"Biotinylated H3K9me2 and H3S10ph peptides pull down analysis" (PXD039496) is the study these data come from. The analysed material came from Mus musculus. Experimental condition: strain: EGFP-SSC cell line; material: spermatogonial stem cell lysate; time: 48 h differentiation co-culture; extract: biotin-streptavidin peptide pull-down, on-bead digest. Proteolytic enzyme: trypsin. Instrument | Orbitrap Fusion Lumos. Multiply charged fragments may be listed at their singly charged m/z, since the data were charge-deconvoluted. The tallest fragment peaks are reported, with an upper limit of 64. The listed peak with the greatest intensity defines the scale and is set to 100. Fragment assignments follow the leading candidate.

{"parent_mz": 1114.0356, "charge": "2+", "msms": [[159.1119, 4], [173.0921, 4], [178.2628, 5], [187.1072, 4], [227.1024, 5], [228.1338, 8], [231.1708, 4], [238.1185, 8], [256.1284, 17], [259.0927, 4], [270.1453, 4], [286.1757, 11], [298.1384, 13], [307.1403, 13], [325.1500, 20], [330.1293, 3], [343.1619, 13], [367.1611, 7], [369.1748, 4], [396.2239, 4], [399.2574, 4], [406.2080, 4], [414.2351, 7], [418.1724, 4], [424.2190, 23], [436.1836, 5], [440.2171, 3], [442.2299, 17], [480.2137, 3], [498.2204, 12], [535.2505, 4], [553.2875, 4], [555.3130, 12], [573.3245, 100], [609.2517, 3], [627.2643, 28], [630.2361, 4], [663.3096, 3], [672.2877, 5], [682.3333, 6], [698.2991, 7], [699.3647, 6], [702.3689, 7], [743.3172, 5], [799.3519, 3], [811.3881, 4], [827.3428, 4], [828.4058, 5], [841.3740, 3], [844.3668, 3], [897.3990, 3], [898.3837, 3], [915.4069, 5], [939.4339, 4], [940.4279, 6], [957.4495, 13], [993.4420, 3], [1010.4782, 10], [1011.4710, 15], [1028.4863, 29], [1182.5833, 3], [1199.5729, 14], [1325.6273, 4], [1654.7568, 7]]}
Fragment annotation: y2 +VL (231.1708); y6 (573.3245); y7 +E (702.3689); y12 (1199.5729); b2 +TA (173.0921); b3 +L (286.1757); b4 +L (399.2574); b7 +GNE (699.3647); b8 +E (828.4058); b9 +E (957.4495); b10 +A (1028.4863); b13 +PEA (1325.6273); b16 +AEE (1654.7568); y6-H2O (555.3130); b6-NH3 (553.2875); b7-NH3 (682.3333); b8-NH3 (811.3881); b9-H2O (939.4339); b9-NH3 (940.4279); b10-H2O (1010.4782); b10-NH3 (1011.4710); internal SV-CO (159.1119); internal SV (187.1072); internal PE (227.1024); internal PGT-H2O (238.1185); internal PGT (256.1284); internal EE (259.0927); internal EAP (298.1384); internal EEA (330.1293); internal PGTS (343.1619); internal APEA (369.1748); internal PGTSV (442.2299); internal PEAAE (498.2204); internal PEAAEE (627.2643)
Assignment: TALLGNEEEAPEAAEEPGTSVL - 99%
Modified residues: none
Precursor error: +1.2 ppm
Intensity explained: 70%
Bond coverage: 11 of 21
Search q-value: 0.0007
Source protein: Scm polycomb group protein like 2 (Scml2, B1AVB5)
Residues: 238-259
Observed mass: 2226.057 Da
Stretches of unproven order: T1-A2, G5-E7, P11-A13, A14-E15, P17-S20, V21-L22